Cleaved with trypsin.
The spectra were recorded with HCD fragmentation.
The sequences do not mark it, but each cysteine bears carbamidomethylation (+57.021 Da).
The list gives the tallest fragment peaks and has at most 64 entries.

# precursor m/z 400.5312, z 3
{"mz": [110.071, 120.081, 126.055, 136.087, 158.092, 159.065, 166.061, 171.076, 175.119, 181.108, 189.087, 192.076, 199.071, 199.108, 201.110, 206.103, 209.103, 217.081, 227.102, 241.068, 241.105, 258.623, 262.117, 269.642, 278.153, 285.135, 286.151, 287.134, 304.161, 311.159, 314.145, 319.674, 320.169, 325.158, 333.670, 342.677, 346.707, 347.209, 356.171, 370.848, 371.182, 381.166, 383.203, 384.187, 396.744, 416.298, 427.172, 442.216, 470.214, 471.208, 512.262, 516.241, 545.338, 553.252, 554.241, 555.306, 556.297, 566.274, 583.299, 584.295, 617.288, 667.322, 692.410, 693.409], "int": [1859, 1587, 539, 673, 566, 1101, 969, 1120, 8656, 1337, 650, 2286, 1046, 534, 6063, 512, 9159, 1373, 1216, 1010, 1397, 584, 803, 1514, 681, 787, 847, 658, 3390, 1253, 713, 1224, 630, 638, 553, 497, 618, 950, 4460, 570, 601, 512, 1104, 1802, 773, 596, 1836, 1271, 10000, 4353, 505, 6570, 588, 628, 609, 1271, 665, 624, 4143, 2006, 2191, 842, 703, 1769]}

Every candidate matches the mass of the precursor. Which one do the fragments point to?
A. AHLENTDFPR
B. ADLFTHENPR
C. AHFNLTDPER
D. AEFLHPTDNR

C = AHFNLTDPER.

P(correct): 99%
Peak assignments: 470.214: b4, 209.103: b2, 175.119: y1, 516.241: y4, 201.110: y3(2+), 356.171: b3, 583.299: b5, 304.161: y2, 617.288: y5, 110.071: imm H, 384.187: y3-NH3, 120.081: imm F, 217.081: TD internal, 181.108: a2, 442.216: a4, 555.306: a5, 227.102: PE internal, 383.203: y3-H2O, 199.071: TD-H2O internal, 286.151: y2-H2O, 667.322: b6-NH3, 262.117: FN internal, 285.135: HF internal, 287.134: y2-NH3, 189.087: TD-CO internal, 566.274: b5-NH3, 258.623: y4(2+), 158.092: y1-NH3, 333.670: b6-H2O(2+), 199.108: PE-CO internal, 512.262: HFNL internal, 342.677: b6(2+)